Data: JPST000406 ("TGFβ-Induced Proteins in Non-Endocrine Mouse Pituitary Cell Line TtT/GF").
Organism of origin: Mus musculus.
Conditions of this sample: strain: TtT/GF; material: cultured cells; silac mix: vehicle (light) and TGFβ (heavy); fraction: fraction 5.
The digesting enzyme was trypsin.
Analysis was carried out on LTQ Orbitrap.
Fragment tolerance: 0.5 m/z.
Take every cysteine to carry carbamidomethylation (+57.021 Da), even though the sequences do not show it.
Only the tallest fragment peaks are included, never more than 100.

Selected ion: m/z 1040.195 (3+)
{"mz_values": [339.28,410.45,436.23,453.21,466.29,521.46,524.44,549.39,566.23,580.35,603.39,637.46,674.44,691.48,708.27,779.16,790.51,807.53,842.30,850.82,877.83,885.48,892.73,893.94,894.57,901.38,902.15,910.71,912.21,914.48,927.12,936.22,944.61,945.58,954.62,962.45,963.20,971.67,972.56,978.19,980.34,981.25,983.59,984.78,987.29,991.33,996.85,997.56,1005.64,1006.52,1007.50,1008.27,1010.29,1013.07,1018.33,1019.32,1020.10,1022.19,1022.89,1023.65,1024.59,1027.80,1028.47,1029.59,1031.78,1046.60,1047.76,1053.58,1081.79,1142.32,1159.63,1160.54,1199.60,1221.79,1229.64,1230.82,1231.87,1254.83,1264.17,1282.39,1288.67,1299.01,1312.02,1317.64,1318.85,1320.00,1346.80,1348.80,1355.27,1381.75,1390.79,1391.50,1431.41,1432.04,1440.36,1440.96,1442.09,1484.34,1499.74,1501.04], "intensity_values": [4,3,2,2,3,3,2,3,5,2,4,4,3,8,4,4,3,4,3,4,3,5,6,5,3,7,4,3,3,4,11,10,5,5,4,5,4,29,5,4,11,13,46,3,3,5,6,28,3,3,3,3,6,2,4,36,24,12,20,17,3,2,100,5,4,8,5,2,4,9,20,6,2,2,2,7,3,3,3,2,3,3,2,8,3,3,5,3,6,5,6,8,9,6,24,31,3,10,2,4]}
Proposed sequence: EVESVTPEHCIFASNTSALPINQIAAVSK(+6.02)
Confidence in the match: 90%
Intensity explained: 23%
Source protein: Trifunctional enzyme subunit alpha, mitochondrial (Hadha, Q8BMS1)
Location: 461-489
Taxon: Mus musculus
Precursor neutral mass: 3117.563 Da
Stretches of unproven order: V2-A13, S14-T16, P20-I21, N22-A26, S28-K29
Assigned peaks: 339.28 (y3), 1046.60 (y10), 1159.63 (y11), 1230.82 (y12), 1317.64 (y13), 997.56 (y28+++), 1499.74 (b13), 1142.32 (b21++), 1440.36 (b27++), 971.67 (b18-H2O++), 1431.41 (b27-H2O++), 936.22 (b17-H2O++ or b17-NH3++), 980.34 (b18++ or a9), 1047.76 (y10 isotope), 1160.54 (y11 isotope), 1231.87 (y12 isotope)